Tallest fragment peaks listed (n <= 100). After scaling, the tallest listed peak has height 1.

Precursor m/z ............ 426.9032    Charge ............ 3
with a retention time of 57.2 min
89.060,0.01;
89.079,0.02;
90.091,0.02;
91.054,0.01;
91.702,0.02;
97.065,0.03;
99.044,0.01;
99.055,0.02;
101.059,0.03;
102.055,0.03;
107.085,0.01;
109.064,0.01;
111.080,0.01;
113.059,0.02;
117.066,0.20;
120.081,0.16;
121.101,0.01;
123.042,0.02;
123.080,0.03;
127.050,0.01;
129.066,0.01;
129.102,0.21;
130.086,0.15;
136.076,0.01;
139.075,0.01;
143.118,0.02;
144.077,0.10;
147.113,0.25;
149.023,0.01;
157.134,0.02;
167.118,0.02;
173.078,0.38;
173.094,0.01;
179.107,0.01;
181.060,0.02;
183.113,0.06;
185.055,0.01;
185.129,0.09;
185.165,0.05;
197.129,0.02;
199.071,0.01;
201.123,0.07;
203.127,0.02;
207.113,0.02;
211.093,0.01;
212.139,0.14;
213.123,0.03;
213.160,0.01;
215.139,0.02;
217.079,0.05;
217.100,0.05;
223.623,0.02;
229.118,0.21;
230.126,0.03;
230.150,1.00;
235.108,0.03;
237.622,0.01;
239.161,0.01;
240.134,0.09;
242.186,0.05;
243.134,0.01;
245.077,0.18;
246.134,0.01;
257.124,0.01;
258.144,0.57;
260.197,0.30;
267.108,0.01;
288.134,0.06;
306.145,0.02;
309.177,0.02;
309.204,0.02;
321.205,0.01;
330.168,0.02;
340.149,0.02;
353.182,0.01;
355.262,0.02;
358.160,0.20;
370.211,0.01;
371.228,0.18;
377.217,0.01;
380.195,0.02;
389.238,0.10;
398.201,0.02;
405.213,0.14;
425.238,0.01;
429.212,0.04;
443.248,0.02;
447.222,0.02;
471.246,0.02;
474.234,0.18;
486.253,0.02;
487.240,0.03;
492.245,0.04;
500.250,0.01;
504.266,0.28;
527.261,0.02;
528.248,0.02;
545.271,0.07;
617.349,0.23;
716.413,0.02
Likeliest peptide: (+57.02)-SIFSAVLDELK
Confidence in the match: 70%
Alternative assignments: none found
Measured neutral mass: 1277.688 Da
Fragment assignments: y1 +K at 147.11 | y2 +L at 260.20 | y3 +E at 389.24 | y4 +D at 504.27 | y5 +L at 617.35 | y5(2+) at 309.18 | y6 +V at 716.41 | b2 +(+57.02)-SI at 258.14 | b3 +F at 405.21 | b4 +S at 492.25 | y1-18 at 129.10 | y1-17 at 130.09 | y2-18 at 242.19 | y3-18 at 371.23 | y4-18 at 486.25 | y4-17 at 487.24 | b2-18 at 240.13 | b4-18 at 474.23 | b5-18 at 545.27 | a1 at 117.07 | a2 at 230.15 | a3 at 377.22 | VL-28 internal at 185.17 | LD-28 internal at 201.12 | FS-28 internal at 207.11 | VL internal at 213.16 | EL-28 internal at 215.14 | DE-28 internal at 217.08 | FS-18 internal at 217.10 | LD internal at 229.12 | FS internal at 235.11 | EL internal at 243.13 | DE internal at 245.08 | FSA-18 internal at 288.13 | FSA internal at 306.15 | LDE-18 internal at 340.15 | LDE internal at 358.16 | LDEL internal at 471.25 | imm(E) at 102.06 | imm(F) at 120.08

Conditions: The protease here was trypsin. Peptides were fragmented with HCD.